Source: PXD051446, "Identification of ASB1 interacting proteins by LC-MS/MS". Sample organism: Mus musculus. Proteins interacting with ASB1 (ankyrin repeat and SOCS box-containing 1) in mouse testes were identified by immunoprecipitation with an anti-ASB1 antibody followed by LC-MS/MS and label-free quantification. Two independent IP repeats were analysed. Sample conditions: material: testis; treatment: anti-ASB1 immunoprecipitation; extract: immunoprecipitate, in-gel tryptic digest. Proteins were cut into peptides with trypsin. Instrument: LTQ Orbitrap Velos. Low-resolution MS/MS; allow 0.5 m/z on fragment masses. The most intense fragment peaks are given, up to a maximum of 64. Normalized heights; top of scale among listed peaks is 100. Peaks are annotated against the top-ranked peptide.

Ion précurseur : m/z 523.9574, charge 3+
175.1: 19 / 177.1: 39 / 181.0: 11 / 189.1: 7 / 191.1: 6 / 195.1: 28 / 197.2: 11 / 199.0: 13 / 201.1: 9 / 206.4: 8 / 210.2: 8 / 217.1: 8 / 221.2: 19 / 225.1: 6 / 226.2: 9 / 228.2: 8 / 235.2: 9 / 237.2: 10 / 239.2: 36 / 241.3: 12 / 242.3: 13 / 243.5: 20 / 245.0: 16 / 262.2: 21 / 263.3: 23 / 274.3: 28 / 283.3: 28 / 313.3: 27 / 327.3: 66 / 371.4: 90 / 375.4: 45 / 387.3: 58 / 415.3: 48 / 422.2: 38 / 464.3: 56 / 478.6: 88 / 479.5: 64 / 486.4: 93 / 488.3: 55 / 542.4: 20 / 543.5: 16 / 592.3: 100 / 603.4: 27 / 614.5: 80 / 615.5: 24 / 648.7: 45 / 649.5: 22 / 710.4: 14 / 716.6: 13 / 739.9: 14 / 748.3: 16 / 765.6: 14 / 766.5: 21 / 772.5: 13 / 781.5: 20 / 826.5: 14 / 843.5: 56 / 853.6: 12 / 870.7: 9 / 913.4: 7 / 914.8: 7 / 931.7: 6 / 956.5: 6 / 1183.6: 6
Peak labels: 175.1 y1; 274.3 y2; 387.3 y3; 486.4 y4; 614.5 y5; 464.3 y8(2+); 772.5 b7; 843.5 b8; 422.2 b8(2+); 956.5 b9; 478.6 b9(2+); 1183.6 b11; 592.3 b11(2+); 648.7 b12(2+); 781.5 y7-NH3; 225.1 b2-H2O; 615.5 y5 13C
Best match: QNSELAEALQVLVR
Assignment confidence: 0.99
Not ruled out: none
Elemental formula: C67H116N20O23 | Calculated monoisotopic mass: 1568.8522 Da | Mass error: -1.2 ppm | Backbone bonds with an ion: 8 of 13 | Source protein: RIMS-binding protein 3 (Rimbp3, Q3V0F0) | Position in protein: 359-372 | Taxon: Mus musculus